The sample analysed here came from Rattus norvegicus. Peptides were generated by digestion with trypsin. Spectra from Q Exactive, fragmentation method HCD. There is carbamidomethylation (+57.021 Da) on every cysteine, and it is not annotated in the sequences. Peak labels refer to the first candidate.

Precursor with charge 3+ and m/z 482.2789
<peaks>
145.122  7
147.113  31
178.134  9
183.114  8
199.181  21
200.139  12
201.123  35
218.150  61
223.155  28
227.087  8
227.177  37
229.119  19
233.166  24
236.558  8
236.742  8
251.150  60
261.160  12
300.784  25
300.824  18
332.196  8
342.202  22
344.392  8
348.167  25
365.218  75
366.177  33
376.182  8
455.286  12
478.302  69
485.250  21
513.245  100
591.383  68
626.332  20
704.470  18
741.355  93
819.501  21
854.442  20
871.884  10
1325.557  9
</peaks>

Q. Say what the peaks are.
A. 147.113 (y1 +K) | 218.150 (y2 +A) | 365.218 (y3 +F) | 183.114 (y3 2+) | 478.302 (y4 +L) | 591.383 (y5 +L) | 704.470 (y6 +I) | 819.501 (y7 +D) | 251.150 (b2 +HL) | 366.177 (b3 +D) | 513.245 (b4 +F) | 626.332 (b5 +L) | 741.355 (b6 +D) | 854.442 (b7 +I) | 200.139 (y2-H2O) | 201.123 (y2-NH3) | 348.167 (b3-H2O) | 223.155 (a2) | 485.250 (a4) | 199.181 (int(IL-CO)) | 227.177 (int(IL)) | 229.119 (int(LD)) | 233.166 (int(FL-CO)) | 261.160 (int(FL)) | 332.196 (int(LFA)) | 342.202 (int(LDI)) | 455.286 (int(LDIL))

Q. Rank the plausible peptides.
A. HLDFLDILLFAK (prob. 99%)